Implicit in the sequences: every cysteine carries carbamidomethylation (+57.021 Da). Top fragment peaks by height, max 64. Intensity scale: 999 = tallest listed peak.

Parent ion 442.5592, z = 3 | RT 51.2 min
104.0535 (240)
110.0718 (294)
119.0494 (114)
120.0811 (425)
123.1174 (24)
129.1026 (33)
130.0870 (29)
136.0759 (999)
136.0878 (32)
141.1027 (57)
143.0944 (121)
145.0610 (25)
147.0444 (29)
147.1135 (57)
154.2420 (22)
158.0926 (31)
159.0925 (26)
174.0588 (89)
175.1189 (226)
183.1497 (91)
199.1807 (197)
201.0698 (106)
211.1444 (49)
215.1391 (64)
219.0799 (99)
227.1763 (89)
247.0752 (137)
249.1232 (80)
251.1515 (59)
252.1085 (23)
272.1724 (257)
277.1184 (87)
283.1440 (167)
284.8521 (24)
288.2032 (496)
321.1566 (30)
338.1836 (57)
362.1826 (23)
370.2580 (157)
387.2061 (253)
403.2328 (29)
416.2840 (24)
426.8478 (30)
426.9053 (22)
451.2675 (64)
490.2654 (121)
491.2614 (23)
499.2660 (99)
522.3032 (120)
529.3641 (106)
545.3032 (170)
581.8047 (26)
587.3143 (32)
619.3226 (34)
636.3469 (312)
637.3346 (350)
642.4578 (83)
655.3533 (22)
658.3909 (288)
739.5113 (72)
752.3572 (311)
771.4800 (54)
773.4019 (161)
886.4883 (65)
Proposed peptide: YFELHNAIYR
Chance of being right: 99%
Mods: none; Formula: C63H88N16O16; Monoisotopic mass: 1324.6564 Da; Precursor error: -0.5 ppm; Matched intensity: 45%; Protein: Methionine--tRNA ligase, cytoplasmic (MetRS, A1ZBE9); Location: 326-335; Measured neutral mass: 1324.656 Da; Order taken from the database: F2-E3
Explained peaks:
Imm-H	110.0718
Imm-F	120.0811
Imm-Y	136.0759
y1-NH3	158.0926
y1	175.1189
internal FE-CO	249.1232
internal LH	251.1515
internal HN	252.1085
internal FE	277.1184
a2	283.1440
y2-NH3	321.1566
y2	338.1836
y6²⁺	387.2061
y3	451.2675
y8-H2O²⁺	499.2660
y4	522.3032
y9²⁺	581.8047
y5-NH3	619.3226
y5	636.3469
y6	773.4019
y7	886.4883

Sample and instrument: The sample comes from Drosophila melanogaster. The peptides come from proteins digested with trypsin. Fragmentation by HCD; spectra measured on Q Exactive HF.